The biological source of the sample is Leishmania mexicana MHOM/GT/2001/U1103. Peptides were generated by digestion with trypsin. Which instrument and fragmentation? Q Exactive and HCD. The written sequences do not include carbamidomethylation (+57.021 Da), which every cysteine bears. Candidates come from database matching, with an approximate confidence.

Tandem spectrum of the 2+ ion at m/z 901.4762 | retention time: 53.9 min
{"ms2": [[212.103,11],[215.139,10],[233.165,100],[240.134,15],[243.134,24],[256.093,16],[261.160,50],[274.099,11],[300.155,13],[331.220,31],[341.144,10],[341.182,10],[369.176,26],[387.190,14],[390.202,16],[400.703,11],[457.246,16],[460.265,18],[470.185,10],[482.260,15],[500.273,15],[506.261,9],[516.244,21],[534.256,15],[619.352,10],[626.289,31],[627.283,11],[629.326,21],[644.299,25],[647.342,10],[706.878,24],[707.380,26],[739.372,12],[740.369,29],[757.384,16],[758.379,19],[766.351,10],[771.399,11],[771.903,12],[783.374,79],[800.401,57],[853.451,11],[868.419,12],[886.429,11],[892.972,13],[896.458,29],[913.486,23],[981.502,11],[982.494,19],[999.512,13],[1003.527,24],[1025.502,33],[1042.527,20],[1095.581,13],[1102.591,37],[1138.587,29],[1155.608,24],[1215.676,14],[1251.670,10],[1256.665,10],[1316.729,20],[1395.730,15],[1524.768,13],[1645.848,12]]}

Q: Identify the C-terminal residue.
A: Arginine, i.e. R.

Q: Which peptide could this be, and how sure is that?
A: FLEGSIIEIPNEERR
P(correct): 99%

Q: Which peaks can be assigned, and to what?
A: [(212.103, "int. PN"), (215.139, "int. LE-CO"), (233.165, "a2"), (243.134, "int. LE"), (261.160, "b2"), (300.155, "int. LEG"), (331.220, "y2"), (341.144, "int. PNE"), (387.190, "int. LEGS"), (390.202, "b3"), (457.246, "y7 2+"), (460.265, "y3"), (470.185, "int. PNEE"), (506.261, "a5"), (516.244, "b5-H2O"), (534.256, "b5"), (626.289, "int. PNEER"), (629.326, "b6-H2O"), (647.342, "b6"), (706.878, "y12 2+"), (707.380, "y12 2+ M+1"), (771.399, "y13 2+"), (771.903, "y13 2+ M+1"), (783.374, "y6-NH3"), (800.401, "y6"), (896.458, "y7-NH3"), (913.486, "y7"), (1025.502, "y8-NH3"), (1042.527, "y8"), (1138.587, "y9-NH3"), (1155.608, "y9"), (1251.670, "y10-NH3"), (1395.730, "y12-NH3"), (1524.768, "y13-NH3")]

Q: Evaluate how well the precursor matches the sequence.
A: The expected m/z is 901.4758, making the error +0.5 ppm.